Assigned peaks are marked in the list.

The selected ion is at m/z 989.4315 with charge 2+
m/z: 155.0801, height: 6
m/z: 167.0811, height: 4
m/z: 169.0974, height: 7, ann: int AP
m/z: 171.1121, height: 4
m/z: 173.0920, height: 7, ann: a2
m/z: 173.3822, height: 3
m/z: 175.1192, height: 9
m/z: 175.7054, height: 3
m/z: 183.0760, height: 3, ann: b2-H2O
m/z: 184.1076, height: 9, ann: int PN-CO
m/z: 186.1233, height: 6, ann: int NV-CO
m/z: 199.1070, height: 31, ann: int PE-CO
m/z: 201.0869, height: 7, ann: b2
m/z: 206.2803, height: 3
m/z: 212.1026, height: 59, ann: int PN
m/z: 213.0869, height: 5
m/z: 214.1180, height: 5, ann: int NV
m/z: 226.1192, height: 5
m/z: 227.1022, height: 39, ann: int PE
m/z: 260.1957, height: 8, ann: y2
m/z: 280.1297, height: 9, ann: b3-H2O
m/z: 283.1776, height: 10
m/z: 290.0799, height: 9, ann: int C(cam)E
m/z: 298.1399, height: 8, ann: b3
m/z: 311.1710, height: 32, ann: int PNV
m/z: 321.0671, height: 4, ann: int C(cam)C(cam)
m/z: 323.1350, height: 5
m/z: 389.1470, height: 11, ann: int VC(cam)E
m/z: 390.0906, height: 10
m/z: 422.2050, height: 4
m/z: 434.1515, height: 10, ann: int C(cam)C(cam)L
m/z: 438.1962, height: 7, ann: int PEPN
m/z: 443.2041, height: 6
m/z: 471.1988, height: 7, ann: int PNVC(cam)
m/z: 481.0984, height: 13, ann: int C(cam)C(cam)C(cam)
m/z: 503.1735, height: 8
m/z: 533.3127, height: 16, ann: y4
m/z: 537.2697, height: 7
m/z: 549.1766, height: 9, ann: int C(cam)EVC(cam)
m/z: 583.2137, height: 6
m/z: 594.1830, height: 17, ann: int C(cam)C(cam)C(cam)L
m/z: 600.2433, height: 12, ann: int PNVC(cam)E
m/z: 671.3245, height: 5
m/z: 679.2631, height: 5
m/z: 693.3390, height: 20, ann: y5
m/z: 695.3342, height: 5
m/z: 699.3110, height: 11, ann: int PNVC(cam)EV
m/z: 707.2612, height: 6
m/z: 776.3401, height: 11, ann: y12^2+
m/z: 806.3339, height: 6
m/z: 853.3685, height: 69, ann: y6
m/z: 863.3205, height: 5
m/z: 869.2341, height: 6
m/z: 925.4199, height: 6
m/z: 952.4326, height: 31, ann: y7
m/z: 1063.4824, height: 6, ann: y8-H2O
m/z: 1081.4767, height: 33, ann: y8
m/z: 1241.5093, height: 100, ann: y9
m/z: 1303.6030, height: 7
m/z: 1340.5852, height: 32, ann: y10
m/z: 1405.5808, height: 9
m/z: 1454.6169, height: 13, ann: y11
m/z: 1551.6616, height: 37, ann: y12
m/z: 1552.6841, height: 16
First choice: EAPEPNVC(cam)EVC(cam)C(cam)C(cam)LLK - high, 99%
Monoisotopic mass: 1976.8464 Da
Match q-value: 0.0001
Protein match: Uncharacterized protein (g.7093, A0A1B6FEJ7)
Protein positions: 49-64
Order not shown by the fragments: E1-A2, C13-L14, L15-K16

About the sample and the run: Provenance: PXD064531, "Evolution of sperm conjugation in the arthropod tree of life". Conditions of this sample: organism: Cuerna striata; material: spermatostyles (pooled from several males); extract: SDS-PAGE gel slice, in-gel tryptic digest; fraction: gel slice 3. Cleaved with trypsin. Note that the instrument was Orbitrap Fusion Lumos.